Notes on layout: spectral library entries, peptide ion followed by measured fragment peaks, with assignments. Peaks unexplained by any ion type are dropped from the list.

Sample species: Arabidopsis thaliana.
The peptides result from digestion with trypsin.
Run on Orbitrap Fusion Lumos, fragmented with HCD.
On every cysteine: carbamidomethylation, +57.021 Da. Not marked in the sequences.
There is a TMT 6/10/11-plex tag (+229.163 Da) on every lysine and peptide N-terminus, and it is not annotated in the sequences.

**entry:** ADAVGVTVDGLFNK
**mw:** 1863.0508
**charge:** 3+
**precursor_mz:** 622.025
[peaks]
120.081		19.30 = imm F
173.129		12.55 = internal VT-CO
183.113		8.33 = internal VT-H2O
201.123		13.68 = internal VT
230.170		31.74 = tag ion
272.124		7.34 = internal VDG
316.151		13.27 = internal TVD
376.276		38.89 = y1
416.235		11.00 = b2
473.292		10.85 = y2-NH3
487.272		19.74 = b3
490.319		71.19 = y2
586.340		42.48 = b4
637.387		100.00 = y3
643.361		79.93 = b5
714.435		10.52 = a6
742.431		71.34 = b6
750.471		9.95 = y4
807.492		25.61 = y5
825.468		42.46 = b7-H2O
843.479		38.94 = b7
922.519		33.30 = y6
1057.571		9.31 = b9
1114.592		33.84 = b10
Reliability: very strong, 99%